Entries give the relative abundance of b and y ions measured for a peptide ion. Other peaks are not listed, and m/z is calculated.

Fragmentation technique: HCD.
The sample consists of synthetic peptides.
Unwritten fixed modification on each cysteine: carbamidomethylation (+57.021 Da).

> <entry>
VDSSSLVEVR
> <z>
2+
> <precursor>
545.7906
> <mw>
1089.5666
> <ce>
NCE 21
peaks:
175.119 70 [y1]
215.103 700 [b2]
274.187 120 [y2]
302.135 170 [b3]
389.167 70 [b4]
403.230 330 [y3]
438.743 110 [y8^2]
476.199 40 [b5]
496.256 30 [y9^2]
502.298 490 [y4]
589.283 140 [b6]
615.382 310 [y5]
688.351 80 [b7]
702.414 470 [y6]
789.446 270 [y7]
817.394 50 [b8]
876.479 1000 [y8]
916.462 20 [b9]
991.505 330 [y9]

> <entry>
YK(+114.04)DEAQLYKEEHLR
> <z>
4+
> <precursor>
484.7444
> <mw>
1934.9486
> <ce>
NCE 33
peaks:
136.074 1000 [imm(Y)]
175.119 210 [y1]
213.135 60 [y3^2]
261.121 20 [b3^2]
277.656 50 [y4^2]
288.203 230 [y2]
325.507 60 [y7^3]
325.643 50 [b4^2]
342.177 40 [y5^2]
361.161 80 [b5^2]
363.201 60 [y8^3]
405.888 30 [y9^3]
406.225 710 [y6^2]
425.190 20 [b6^2]
425.262 290 [y3]
429.567 50 [y10^3]
487.756 910 [y7^2]
510.923 60 [y12^3]
521.235 120 [b3]
544.298 690 [y8^2]
550.258 20 [b12^3]
554.305 390 [y4]
591.636 40 [y13^3]
608.328 220 [y9^2]
627.312 80 [b9^2]
643.846 230 [y10^2]
650.278 230 [b4]
683.347 820 [y5]
691.833 20 [b10^2]
708.367 60 [y11^2]
721.315 250 [b5]
765.881 150 [y12^2]
811.442 400 [y6]
849.374 100 [b6]
962.458 10 [b7]
974.505 170 [y7]
1087.589 30 [y8]

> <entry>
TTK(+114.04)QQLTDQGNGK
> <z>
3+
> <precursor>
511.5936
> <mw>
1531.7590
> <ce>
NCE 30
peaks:
147.113 70 [y1]
203.103 180 [b2]
204.134 50 [y2]
287.153 70 [b4^2]
318.177 70 [y3]
351.182 110 [b5^2]
360.170 60 [y7^2]
375.199 230 [y4]
407.725 50 [b6^2]
445.241 80 [b3]
458.248 30 [b7^2]
503.257 250 [y5]
573.299 80 [b4]
618.284 520 [y6]
665.839 150 [y11^2]
701.358 270 [b5]
716.363 60 [y12^2]
719.332 1000 [y7]
814.442 70 [b6]
832.416 170 [y8]
960.474 50 [y9]
1088.533 20 [y10]

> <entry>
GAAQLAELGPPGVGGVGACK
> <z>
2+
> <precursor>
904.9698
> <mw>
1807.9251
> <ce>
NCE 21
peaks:
147.113 20 [y1]
200.103 30 [b3]
307.143 60 [y2]
328.162 40 [b4]
378.181 20 [y3]
435.202 140 [y4]
441.246 110 [b5]
512.283 120 [b6]
534.270 20 [y5]
591.292 40 [y6]
641.325 200 [b7]
648.313 170 [y7]
741.393 30 [y16^2]
747.382 20 [y8]
754.409 510 [b8]
804.403 20 [y9]
805.422 40 [y17^2]
811.431 630 [b9]
840.941 30 [y18^2]
901.456 50 [y10]
908.484 20 [b10]
998.509 1000 [y11]
1055.530 880 [y12]
1161.626 100 [b13]
1168.614 210 [y13]
1218.648 20 [b14]
1297.657 150 [y14]
1368.694 140 [y15]
1374.738 70 [b16]
1481.778 40 [y16]
1502.796 30 [b18]
1662.827 20 [b19]

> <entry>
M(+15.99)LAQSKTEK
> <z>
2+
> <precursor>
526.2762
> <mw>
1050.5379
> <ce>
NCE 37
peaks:
147.113 320 [y1]
261.127 400 [b2]
332.164 250 [b3]
377.203 180 [y3]
396.217 140 [y7^2]
592.330 330 [y5]
720.389 250 [y6]
791.426 1000 [y7]
904.510 110 [y8]

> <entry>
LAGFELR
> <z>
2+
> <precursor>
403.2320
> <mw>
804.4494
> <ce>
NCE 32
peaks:
175.119 160 [y1]
185.128 190 [b2]
242.150 30 [b3]
282.661 10 [y4^2]
288.203 310 [y2]
417.246 90 [y3]
564.314 70 [y4]
621.336 1000 [y5]
692.373 770 [y6]

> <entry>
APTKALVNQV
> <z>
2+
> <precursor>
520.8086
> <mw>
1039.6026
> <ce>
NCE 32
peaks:
118.086 350 [y1]
169.097 400 [b2]
246.145 280 [y2]
270.145 110 [b3]
341.218 70 [b7^2]
360.188 150 [y3]
398.240 520 [b4]
459.256 70 [y4]
462.269 170 [b9^2]
469.277 290 [b5]
485.290 140 [y9^2]
582.361 690 [b6]
681.429 1000 [b7]
795.472 550 [b8]
872.520 150 [y8]
923.531 250 [b9]

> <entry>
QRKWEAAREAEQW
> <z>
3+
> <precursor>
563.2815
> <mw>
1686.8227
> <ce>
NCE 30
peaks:
205.097 370 [y1]
285.167 20 [b2]
300.174 20 [b4^2]
333.156 10 [y2]
364.696 30 [b5^2]
400.214 20 [b6^2]
413.262 30 [b3]
513.783 30 [b8^2]
578.305 50 [b9^2]
599.341 10 [b4]
613.823 120 [b10^2]
678.344 980 [b11^2]
728.384 250 [b5]
742.374 1000 [b12^2]
780.389 20 [y12^2]
889.416 10 [y7]
960.453 20 [y8]

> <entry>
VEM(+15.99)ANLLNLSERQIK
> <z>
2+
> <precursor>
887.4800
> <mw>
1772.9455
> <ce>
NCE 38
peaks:
147.113 190 [y1]
229.118 480 [b2]
260.197 80 [y2]
376.154 320 [b3]
388.255 80 [y3]
447.191 150 [b4]
544.357 300 [y4]
561.234 130 [b5]
673.399 100 [y5]
674.318 120 [b6]
760.431 510 [y6]
873.515 380 [y7]
987.558 950 [y8]
1100.642 1000 [y9]
1213.726 350 [y10]
1327.769 360 [y11]
1398.806 210 [y12]